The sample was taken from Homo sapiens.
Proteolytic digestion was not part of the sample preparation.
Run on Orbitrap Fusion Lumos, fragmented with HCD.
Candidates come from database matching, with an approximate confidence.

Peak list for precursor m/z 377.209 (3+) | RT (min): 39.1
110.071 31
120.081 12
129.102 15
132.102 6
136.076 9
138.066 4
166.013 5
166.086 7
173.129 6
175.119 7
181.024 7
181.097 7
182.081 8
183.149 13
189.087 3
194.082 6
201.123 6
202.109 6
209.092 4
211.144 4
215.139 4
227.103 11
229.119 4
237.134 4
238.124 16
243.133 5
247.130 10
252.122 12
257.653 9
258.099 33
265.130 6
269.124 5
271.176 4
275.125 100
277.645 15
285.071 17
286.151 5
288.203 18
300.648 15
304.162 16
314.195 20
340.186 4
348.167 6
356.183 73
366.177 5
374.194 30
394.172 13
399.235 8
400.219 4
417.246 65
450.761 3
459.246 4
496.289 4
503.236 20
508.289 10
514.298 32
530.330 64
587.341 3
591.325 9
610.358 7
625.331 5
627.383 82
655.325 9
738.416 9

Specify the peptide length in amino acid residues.
Its length is 9 residues.

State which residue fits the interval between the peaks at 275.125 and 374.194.
Subtraction gives 99.069, which matches the residue mass of valine (V) (99.068).

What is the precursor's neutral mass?
1128.605 Da, found by subtracting 1.00728 from the m/z and multiplying the difference by 3.

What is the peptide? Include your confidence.
HHVEPLERL
Probability correct: 0.99

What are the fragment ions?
[(110.071, "immonium H"), (132.102, "y1+"), (138.066, "b2++"), (183.149, "PL-CO internal"), (201.123, "VE-CO internal"), (209.092, "EP-H2O internal"), (211.144, "PL internal"), (215.139, "LE-CO internal"), (227.103, "EP internal"), (229.119, "VE internal"), (237.134, "HV internal"), (243.133, "LE internal"), (247.130, "a2+"), (252.122, "b4++"), (271.176, "y2-NH3+"), (275.125, "b2+"), (286.151, "ER internal"), (288.203, "y2+"), (300.648, "b5++"), (314.195, "y5++"), (340.186, "EPL internal"), (348.167, "HVE-H2O internal"), (356.183, "b3-H2O+"), (366.177, "HVE internal"), (374.194, "b3+"), (399.235, "y3-H2O+"), (400.219, "y3-NH3+"), (417.246, "y3+"), (496.289, "PLER internal"), (503.236, "b4+"), (530.330, "y4+"), (610.358, "y5-NH3+"), (627.383, "y5+"), (738.416, "y6-H2O+")]

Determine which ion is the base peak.
m/z 275.125 is identified as b2+, representing the first 2 residues (HH), charge 1+.

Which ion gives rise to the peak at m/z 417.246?
At m/z 417.246: y3+, corresponding to the last 3 residues (ERL), charge 1+.

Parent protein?
Serpin H1 (SERPINH1, P50454), residues 273 to 281.

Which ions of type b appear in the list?
b2, b3, b4 and b5.